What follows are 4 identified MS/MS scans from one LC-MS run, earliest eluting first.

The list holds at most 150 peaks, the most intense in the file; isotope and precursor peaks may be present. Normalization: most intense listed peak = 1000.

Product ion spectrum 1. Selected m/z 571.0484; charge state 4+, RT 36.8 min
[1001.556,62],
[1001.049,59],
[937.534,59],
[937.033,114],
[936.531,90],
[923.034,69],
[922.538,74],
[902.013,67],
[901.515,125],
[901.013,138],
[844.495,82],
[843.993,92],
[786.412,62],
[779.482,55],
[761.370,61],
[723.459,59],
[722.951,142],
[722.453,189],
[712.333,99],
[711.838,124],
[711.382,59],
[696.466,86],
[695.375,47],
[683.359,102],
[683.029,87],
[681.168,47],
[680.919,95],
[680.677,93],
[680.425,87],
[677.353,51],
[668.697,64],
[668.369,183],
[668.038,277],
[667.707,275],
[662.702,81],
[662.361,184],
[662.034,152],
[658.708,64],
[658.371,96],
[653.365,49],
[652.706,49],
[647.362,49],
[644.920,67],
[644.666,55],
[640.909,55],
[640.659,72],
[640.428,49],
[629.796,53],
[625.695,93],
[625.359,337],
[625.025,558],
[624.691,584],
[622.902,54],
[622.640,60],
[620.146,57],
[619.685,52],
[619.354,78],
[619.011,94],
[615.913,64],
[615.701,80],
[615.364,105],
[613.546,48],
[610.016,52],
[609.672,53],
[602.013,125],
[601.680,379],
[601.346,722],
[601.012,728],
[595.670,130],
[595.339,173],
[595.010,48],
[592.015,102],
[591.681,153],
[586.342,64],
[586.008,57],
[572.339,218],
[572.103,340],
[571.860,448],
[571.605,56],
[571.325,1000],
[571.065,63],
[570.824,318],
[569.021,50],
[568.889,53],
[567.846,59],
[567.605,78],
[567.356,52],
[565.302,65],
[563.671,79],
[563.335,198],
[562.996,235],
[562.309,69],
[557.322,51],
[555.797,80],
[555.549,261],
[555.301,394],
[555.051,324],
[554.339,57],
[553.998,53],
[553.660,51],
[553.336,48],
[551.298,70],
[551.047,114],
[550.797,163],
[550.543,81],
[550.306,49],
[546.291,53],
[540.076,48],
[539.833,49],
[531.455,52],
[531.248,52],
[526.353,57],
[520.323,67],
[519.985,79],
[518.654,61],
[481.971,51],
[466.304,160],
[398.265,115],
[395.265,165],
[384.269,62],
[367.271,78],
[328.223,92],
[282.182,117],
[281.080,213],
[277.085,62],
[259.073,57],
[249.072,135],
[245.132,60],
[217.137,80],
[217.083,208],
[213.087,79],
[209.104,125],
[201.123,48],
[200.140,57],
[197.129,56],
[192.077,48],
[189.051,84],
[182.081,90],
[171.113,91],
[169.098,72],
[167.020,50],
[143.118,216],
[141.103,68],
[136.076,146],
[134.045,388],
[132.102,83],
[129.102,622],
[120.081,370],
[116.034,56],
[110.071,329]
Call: GLIRQKVLERLHNENAEM(ox)D
How sure: very high
Modifications: oxidation on M18
Order not shown by the fragments: G1-L2, I3-V7, L8-H12
Explained peaks:
| m/z | ion |
|---|---|
| 110.071 | Imm-H |
| 116.034 | y1-H2O |
| 134.045 | y1 |
| 143.118 | a2 |
| 171.113 | b2 |
| 217.083 | y2-CH4SO |
| 281.080 | y2 |
| 398.265 | b7²⁺ |
| 481.971 | b12³⁺ |
| 519.985 | b13³⁺ |
| 520.323 | b13³⁺ M+1 |
| 555.051 | parent-CH4SO⁴⁺ |
| 555.301 | parent-CH4SO⁴⁺ M+1 |
| 555.549 | parent-CH4SO⁴⁺ M+2 |
| 555.797 | parent-CH4SO⁴⁺ M+3 |
| 562.996 | b14³⁺ |
| 563.335 | b14³⁺ M+1 |
| 563.671 | b14³⁺ M+2 |
| 601.012 | b15³⁺ |
| 601.346 | b15³⁺ M+1 |
| 601.680 | b15³⁺ M+2 |
| 602.013 | b15³⁺ M+3 |
| 624.691 | b16³⁺ |
| 625.025 | b16³⁺ M+1 |
| 625.359 | b16³⁺ M+2 |
| 625.695 | b16³⁺ M+3 |
| 644.920 | b11-H2O²⁺ |
| 667.707 | b17³⁺ |
| 668.038 | b17³⁺ M+1 |
| 668.369 | b17³⁺ M+2 |
| 668.697 | b17³⁺ M+3 |
| 722.453 | b12²⁺ |
| 722.951 | b12²⁺ M+1 |
| 723.459 | b12²⁺ M+2 |
| 843.993 | b14²⁺ |
| 844.495 | b14²⁺ M+1 |
| 901.013 | b15²⁺ |
| 901.515 | b15²⁺ M+1 |
| 902.013 | b15²⁺ M+2 |
| 936.531 | b16²⁺ |
| 937.033 | b16²⁺ M+1 |
| 937.534 | b16²⁺ M+2 |
| 1001.049 | b17²⁺ |
| 1001.556 | b17²⁺ M+1 |

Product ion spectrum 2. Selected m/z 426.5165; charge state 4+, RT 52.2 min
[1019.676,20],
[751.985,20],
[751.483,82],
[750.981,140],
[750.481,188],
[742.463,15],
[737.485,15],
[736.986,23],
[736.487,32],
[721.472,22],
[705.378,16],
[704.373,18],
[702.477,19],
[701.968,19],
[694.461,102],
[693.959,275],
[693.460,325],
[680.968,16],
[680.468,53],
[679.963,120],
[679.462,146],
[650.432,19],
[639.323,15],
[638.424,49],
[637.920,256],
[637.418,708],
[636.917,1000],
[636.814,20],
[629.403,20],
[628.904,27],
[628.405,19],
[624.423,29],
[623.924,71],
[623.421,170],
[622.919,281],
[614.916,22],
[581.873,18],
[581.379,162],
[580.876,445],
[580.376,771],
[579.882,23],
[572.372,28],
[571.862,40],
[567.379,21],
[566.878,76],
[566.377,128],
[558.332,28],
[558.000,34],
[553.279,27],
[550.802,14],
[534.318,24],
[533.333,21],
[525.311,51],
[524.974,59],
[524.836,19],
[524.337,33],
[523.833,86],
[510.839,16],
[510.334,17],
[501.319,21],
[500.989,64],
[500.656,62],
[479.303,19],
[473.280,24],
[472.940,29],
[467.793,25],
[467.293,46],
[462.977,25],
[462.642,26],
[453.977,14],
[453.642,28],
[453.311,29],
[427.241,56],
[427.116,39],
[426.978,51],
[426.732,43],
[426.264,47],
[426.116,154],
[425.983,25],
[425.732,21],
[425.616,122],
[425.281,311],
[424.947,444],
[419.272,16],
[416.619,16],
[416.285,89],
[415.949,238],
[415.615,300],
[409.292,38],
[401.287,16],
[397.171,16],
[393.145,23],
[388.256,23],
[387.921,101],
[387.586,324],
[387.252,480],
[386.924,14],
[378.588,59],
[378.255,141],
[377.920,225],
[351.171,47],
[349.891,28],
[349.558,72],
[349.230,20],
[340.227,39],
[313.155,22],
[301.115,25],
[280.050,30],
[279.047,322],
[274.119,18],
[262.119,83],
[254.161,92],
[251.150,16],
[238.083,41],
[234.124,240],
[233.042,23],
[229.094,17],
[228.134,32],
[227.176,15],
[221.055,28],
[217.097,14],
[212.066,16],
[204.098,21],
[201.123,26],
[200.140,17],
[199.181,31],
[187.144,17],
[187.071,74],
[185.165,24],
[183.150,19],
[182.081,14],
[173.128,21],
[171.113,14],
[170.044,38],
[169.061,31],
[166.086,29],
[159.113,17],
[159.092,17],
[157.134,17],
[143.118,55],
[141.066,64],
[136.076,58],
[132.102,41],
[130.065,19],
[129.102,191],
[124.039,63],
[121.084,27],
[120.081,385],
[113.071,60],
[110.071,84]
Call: PRPKGLQRLLLINNA
How sure: very high
Modifications: none
Order not shown by the fragments: P1-R2, P3-R8, N14-A15
Explained peaks:
| m/z | ion |
|---|---|
| 143.118 | int GL-CO |
| 171.113 | int GL |
| 187.071 | y2-NH3 |
| 199.181 | int LL-CO |
| 200.140 | int IN-CO |
| 204.098 | y2 |
| 227.176 | int LL |
| 228.134 | int IN |
| 229.094 | int NN |
| 254.161 | b2 |
| 301.115 | y3-NH3 |
| 349.558 | b9³⁺ |
| 349.891 | b9³⁺ M+1 |
| 387.252 | b10³⁺ |
| 387.586 | b10³⁺ M+1 |
| 387.921 | b10³⁺ M+2 |
| 388.256 | b10³⁺ M+3 |
| 462.642 | b12³⁺ |
| 462.977 | b12³⁺ M+1 |
| 467.293 | b8²⁺ |
| 467.793 | b8²⁺ M+1 |
| 500.656 | b13³⁺ |
| 500.989 | b13³⁺ M+1 |
| 501.319 | b13³⁺ M+2 |
| 523.833 | b9²⁺ |
| 524.337 | b9²⁺ M+1 |
| 524.836 | b9²⁺ M+2 |
| 571.862 | b10-NH3²⁺ |
| 580.376 | b10²⁺ |
| 580.876 | b10²⁺ M+1 |
| 581.379 | b10²⁺ M+2 |
| 628.405 | b11-NH3²⁺ |
| 628.904 | b11-NH3²⁺ M+1 |
| 629.403 | b11-NH3²⁺ M+2 |
| 636.917 | b11²⁺ |
| 637.418 | b11²⁺ M+1 |
| 637.920 | b11²⁺ M+2 |
| 638.424 | b11²⁺ M+3 |
| 693.460 | b12²⁺ |
| 693.959 | b12²⁺ M+1 |
| 694.461 | b12²⁺ M+2 |
| 750.481 | b13²⁺ |
| 750.981 | b13²⁺ M+1 |
| 751.483 | b13²⁺ M+2 |
| 751.985 | b13²⁺ M+3 |

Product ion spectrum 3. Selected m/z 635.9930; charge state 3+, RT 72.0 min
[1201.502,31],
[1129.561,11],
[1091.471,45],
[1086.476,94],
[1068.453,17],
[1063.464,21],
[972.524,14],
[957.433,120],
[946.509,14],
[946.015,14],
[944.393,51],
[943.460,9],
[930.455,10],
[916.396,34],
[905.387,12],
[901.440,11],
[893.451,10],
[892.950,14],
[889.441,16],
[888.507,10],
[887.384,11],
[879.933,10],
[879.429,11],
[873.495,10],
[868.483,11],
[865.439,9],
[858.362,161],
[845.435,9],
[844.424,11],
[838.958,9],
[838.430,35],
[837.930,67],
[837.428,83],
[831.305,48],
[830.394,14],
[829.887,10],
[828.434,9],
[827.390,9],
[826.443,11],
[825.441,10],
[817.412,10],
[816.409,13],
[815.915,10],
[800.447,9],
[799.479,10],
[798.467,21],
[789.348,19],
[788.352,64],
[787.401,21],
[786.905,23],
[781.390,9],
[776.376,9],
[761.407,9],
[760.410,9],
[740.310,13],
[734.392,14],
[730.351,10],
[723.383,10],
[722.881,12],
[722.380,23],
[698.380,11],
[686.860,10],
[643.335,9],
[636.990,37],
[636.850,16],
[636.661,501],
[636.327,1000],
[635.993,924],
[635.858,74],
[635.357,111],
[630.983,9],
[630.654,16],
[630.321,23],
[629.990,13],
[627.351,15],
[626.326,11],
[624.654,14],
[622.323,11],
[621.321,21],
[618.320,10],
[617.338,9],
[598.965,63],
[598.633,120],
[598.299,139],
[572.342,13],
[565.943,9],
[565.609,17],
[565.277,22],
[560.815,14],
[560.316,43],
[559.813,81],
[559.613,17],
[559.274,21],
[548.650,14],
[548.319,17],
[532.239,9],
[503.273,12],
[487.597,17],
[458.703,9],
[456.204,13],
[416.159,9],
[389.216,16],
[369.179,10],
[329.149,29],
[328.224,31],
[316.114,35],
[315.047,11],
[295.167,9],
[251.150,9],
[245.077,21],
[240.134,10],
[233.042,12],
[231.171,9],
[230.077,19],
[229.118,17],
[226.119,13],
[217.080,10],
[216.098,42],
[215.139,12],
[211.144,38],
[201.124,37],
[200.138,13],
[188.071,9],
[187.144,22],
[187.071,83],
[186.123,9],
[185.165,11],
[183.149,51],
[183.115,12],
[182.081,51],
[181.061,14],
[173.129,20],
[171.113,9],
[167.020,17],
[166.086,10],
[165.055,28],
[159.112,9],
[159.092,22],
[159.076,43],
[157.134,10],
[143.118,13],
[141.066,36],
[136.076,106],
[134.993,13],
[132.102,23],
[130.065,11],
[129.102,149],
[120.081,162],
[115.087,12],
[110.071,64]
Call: SQTEARDLVERCMRVL
How sure: high
Modifications: none
Order not shown by the fragments: S1-Q2, T3-D7, V9-E10, C12-R14
Explained peaks:
| m/z | ion |
|---|---|
| 132.102 | y1 |
| 216.098 | b2 |
| 231.171 | y2 |
| 251.150 | y4-NH3²⁺ |
| 389.216 | y6²⁺ |
| 503.273 | y8²⁺ |
| 559.813 | y9²⁺ |
| 560.316 | y9²⁺ M+1 |
| 560.815 | y9²⁺ M+2 |
| 565.277 | b10²⁺ |
| 621.321 | y5 |
| 622.323 | y5 M+1 |
| 629.990 | parent-H2O³⁺ |
| 630.321 | parent-NH3³⁺ |
| 630.654 | parent-NH3³⁺ M+1 |
| 630.983 | parent-NH3³⁺ M+2 |
| 635.993 | parent³⁺ |
| 636.327 | parent³⁺ M+1 |
| 636.661 | parent³⁺ M+2 |
| 636.990 | parent³⁺ M+3 |
| 643.335 | b11²⁺ |
| 686.860 | y11-NH3²⁺ |
| 722.380 | y12-NH3²⁺ |
| 722.881 | y12-NH3²⁺ M+1 |
| 723.383 | y12-NH3²⁺ M+2 |
| 786.905 | y13-NH3²⁺ |
| 787.401 | y13-NH3²⁺ M+1 |
| 788.352 | b7 |
| 789.348 | b7 M+1 |
| 829.887 | b14-NH3²⁺ |
| 830.394 | b14-NH3²⁺ M+1 |
| 837.428 | y14-NH3²⁺ |
| 837.930 | y14-NH3²⁺ M+1 |
| 838.430 | y14-NH3²⁺ M+2 |
| 879.429 | b15-NH3²⁺ |
| 879.933 | b15-NH3²⁺ M+1 |
| 889.441 | y7-NH3 |
| 901.440 | b8 |
| 1129.561 | b10 |

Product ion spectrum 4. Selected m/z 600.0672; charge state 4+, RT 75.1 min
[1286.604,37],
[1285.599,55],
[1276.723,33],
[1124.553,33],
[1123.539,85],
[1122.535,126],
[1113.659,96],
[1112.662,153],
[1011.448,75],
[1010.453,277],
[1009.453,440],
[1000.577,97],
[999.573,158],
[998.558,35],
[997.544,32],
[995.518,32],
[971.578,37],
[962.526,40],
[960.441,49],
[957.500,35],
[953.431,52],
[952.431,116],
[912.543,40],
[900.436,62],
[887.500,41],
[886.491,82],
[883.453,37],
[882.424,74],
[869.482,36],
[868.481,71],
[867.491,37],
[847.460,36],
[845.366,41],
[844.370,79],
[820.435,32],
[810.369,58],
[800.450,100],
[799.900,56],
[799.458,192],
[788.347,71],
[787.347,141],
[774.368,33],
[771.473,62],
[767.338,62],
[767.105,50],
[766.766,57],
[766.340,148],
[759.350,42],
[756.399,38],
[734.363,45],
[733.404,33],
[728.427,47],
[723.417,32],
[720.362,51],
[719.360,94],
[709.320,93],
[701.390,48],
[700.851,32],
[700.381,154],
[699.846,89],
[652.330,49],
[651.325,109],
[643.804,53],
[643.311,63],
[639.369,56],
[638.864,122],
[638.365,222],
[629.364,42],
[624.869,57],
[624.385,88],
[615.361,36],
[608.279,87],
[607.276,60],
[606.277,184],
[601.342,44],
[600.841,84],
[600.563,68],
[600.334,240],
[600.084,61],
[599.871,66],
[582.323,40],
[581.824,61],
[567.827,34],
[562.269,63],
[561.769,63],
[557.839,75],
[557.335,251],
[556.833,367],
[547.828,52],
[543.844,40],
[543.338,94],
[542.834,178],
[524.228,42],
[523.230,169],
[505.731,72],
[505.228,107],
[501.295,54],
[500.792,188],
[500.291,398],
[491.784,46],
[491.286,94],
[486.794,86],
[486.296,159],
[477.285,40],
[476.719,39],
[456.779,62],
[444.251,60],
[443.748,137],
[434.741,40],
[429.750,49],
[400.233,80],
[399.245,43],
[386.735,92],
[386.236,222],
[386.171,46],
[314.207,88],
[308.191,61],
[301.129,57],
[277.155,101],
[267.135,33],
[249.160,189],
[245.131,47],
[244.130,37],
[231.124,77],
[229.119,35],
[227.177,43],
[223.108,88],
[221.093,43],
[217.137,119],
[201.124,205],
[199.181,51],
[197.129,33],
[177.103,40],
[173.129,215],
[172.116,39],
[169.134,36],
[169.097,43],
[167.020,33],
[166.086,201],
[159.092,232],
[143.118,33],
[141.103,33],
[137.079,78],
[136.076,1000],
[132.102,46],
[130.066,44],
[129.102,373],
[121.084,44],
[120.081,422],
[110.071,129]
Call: GGKRPFGVSLLYIGWDKHYGF
How sure: very high
Modifications: none
Order not shown by the fragments: G1-R4, P5-V8, W15-D16
Explained peaks:
| m/z | ion |
|---|---|
| 110.071 | Imm-H |
| 120.081 | Imm-F |
| 121.084 | Imm-F M+1 |
| 136.076 | Imm-Y |
| 137.079 | Imm-Y M+1 |
| 159.092 | Imm-W |
| 166.086 | y1 |
| 173.129 | int SL-CO |
| 199.181 | int LL-CO |
| 201.124 | int SL |
| 221.093 | int YG |
| 223.108 | y2 |
| 227.177 | int LL |
| 244.130 | int DK |
| 245.131 | int PF |
| 249.160 | int LY-CO |
| 277.155 | int LY |
| 301.129 | int HY |
| 314.207 | int SLL |
| 386.171 | y3 |
| 399.245 | b4 |
| 400.233 | b8²⁺ |
| 434.741 | b9-H2O²⁺ |
| 443.748 | b9²⁺ |
| 444.251 | b9²⁺ M+1 |
| 476.719 | y7²⁺ |
| 491.286 | b10-H2O²⁺ |
| 491.784 | b10-H2O²⁺ M+1 |
| 500.291 | b10²⁺ |
| 500.792 | b10²⁺ M+1 |
| 501.295 | b10²⁺ M+2 |
| 505.228 | y8²⁺ |
| 505.731 | y8²⁺ M+1 |
| 523.230 | y4 |
| 547.828 | b11-H2O²⁺ |
| 556.833 | b11²⁺ |
| 557.335 | b11²⁺ M+1 |
| 557.839 | b11²⁺ M+2 |
| 561.769 | y9²⁺ |
| 562.269 | y9²⁺ M+1 |
| 629.364 | b12-H2O²⁺ |
| 638.365 | b12²⁺ |
| 638.864 | b12²⁺ M+1 |
| 639.369 | b12²⁺ M+2 |
| 651.325 | y5 |
| 652.330 | y5 M+1 |
| 699.846 | y11²⁺ |
| 723.417 | b14²⁺ |
| 799.458 | b8 |
| 799.900 | y13²⁺ |
| 868.481 | b9-H2O |
| 869.482 | b9-H2O M+1 |
| 886.491 | b9 |
| 887.500 | b9 M+1 |
| 952.431 | y7 |
| 953.431 | y7 M+1 |
| 971.578 | a10 |
| 997.544 | b18-H2O²⁺ |
| 999.573 | b10 |
| 1000.577 | b10 M+1 |
| 1009.453 | y8 |
| 1010.453 | y8 M+1 |
| 1011.448 | y8 M+2 |
| 1112.662 | b11 |
| 1113.659 | b11 M+1 |
| 1122.535 | y9 |
| 1123.539 | y9 M+1 |
| 1285.599 | y10 |
| 1286.604 | y10 M+1 |

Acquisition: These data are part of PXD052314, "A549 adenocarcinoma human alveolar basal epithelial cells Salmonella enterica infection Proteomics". Species in the dataset: Escherichia coli and Homo sapiens. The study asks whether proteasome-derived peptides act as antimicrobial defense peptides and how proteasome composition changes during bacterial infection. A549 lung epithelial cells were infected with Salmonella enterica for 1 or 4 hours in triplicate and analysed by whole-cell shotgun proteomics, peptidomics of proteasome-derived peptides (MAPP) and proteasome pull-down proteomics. The sample: strain: A549; material: cells. These peptides were analyzed without prior protease digestion. Acquisition details: instrument Orbitrap Exploris 480, fragmentation HCD.